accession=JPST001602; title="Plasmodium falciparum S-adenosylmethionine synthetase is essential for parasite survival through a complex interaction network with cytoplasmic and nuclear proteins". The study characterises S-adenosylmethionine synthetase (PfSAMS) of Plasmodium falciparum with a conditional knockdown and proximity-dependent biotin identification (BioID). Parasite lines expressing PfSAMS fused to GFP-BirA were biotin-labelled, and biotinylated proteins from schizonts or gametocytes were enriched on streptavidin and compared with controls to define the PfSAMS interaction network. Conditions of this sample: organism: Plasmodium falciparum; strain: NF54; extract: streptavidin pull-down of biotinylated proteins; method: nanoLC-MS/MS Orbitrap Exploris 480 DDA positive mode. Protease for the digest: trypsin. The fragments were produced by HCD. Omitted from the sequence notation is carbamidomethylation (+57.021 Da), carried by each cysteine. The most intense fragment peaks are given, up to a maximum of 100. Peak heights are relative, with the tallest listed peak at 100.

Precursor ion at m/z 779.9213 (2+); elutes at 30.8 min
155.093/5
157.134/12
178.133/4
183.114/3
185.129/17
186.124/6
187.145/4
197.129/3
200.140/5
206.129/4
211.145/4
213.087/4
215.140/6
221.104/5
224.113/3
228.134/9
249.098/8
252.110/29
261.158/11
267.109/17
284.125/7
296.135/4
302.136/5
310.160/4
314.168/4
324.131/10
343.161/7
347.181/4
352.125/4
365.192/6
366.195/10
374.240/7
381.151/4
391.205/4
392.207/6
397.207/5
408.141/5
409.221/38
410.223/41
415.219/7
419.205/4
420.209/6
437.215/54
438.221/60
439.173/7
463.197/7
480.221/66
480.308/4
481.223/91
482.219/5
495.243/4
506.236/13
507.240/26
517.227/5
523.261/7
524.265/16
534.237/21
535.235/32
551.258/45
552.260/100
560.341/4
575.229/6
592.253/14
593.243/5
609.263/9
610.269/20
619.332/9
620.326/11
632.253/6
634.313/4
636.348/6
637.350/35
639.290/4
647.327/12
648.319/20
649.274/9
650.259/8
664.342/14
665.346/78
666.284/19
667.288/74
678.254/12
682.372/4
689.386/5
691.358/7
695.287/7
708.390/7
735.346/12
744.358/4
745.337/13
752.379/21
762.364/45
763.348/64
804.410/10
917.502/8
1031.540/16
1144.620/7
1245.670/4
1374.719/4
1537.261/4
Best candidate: IAETLNIDESVLNK
Assignment confidence: 0.90
Other possibilities: none in contention
PTMs: none; Molecular formula: C67H115N17O25; Theoretical neutral mass: 1557.8250 Da; Precursor mass error: +2.0 ppm; Backbone bonds with an ion: 10 of 13
Assigned peaks: 185.129: b2 | 1031.540: y9 | 157.134: a2 | 261.158: y2 | 804.410: y7 | 917.502: y8 | 1144.620: y10 | 415.219: b4 | 374.240: y3 | 397.207: b4-H2O | 689.386: y6 | 560.341: y5 | 314.168: b3 | 1374.719: y12 | 1245.670: y11